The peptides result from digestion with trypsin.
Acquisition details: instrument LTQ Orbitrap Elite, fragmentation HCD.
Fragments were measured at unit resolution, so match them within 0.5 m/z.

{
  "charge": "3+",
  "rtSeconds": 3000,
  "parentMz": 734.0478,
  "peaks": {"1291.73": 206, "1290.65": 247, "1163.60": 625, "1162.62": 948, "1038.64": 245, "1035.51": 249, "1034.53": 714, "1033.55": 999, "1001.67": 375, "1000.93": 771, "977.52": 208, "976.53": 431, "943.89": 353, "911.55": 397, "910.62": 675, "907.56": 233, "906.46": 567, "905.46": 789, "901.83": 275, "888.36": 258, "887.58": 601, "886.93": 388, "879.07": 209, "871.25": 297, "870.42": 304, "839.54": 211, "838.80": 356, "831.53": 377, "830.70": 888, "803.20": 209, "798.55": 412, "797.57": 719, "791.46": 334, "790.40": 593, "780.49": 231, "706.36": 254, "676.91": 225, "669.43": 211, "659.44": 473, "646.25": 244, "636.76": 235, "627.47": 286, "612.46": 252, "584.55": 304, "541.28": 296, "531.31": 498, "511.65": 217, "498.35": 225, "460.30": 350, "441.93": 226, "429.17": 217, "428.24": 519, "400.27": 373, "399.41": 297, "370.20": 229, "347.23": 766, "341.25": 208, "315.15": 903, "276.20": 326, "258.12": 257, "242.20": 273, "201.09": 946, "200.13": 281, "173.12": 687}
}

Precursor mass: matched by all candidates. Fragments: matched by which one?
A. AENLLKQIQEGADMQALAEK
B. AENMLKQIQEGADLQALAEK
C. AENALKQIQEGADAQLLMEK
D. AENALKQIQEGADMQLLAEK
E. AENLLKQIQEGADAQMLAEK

A, i.e. AENLLKQIQEGADMQALAEK. The matched b and y ions number 29 for A, 12 for B, 8 for C, 11 for D and 27 for E.

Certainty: 99%
Assigned peaks:
  173.12 a2
  201.09 b2
  258.12 y2-18
  276.20 y2
  315.15 b3
  347.23 y3
  399.41 b7(2+)
  428.24 b4
  460.30 y4
  531.31 y5
  541.28 b5
  584.55 b10(2+)
  646.25 y12(2+)
  659.44 y6
  669.43 b6
  706.36 b13(2+)
  780.49 b7-17
  790.40 y7
  791.46 y7+i
  797.57 b7
  798.55 b7+i
  830.70 y15(2+)
  886.93 y16(2+)
  905.46 y8
  906.46 y8+i
  910.62 b8
  911.55 b8+i
  943.89 y17(2+)
  976.53 y9
  977.52 y9+i
  1000.93 y18(2+)
  1033.55 y10
  1034.53 y10+i
  1038.64 b9
  1162.62 y11
  1163.60 y11+i
  1290.65 y12
  1291.73 y12+i